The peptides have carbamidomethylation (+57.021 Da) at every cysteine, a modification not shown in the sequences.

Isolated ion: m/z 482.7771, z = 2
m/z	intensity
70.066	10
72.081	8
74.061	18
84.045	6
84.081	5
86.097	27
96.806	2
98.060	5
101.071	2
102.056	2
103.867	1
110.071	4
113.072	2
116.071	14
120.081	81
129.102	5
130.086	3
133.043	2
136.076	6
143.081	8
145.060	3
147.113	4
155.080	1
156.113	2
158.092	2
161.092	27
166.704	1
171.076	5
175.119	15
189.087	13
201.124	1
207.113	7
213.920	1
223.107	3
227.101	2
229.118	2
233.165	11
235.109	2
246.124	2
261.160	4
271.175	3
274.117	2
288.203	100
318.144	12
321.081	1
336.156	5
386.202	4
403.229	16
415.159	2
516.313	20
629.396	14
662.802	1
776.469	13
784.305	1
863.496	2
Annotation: 175.119 y1 | 288.203 y2 | 403.229 y3 | 516.313 y4 | 629.396 y5 | 776.469 y6 | 863.496 y7 | 189.087 b2 | 336.156 b3 | 158.092 y1-NH3 | 271.175 y2-NH3 | 386.202 y3-NH3 | 171.076 b2-H2O | 318.144 b3-H2O | 74.061 a1 | 161.092 a2 | 201.124 internal LN[+0.9840]-CO | 207.113 internal SF-CO | 229.118 internal LN[+0.9840] | 233.165 internal FL-CO | 235.109 internal SF | 261.160 internal FL | 86.097 imm. L/I | 120.081 imm. F
Possible sequences: {"TSFLLN[+0.9840]LR": 0.99}
Modifications: deamidation on N6
Chemical formula: C44H73N11O13
Error: +0.7 ppm
Matched intensity: 79%
Backbone bonds with an ion: 7 of 7
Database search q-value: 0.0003
Measured neutral mass: 963.540 Da
Residues whose order the peaks leave open: none

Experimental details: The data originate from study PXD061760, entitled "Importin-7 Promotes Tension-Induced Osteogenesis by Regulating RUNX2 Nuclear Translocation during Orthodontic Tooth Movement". The sample comes from Rattus norvegicus. BMSCs after 24 h cyclic tensile strain lysed in IP buffer; immunoprecipitation with anti-IPO7 or IgG on Protein A/G magnetic beads; LC-MS/MS on Q Exactive with HCD fragmentation. The peptides result from digestion with trypsin. Run on Q Exactive. Fragments with a clear isotope pattern were recalculated as singly charged ions.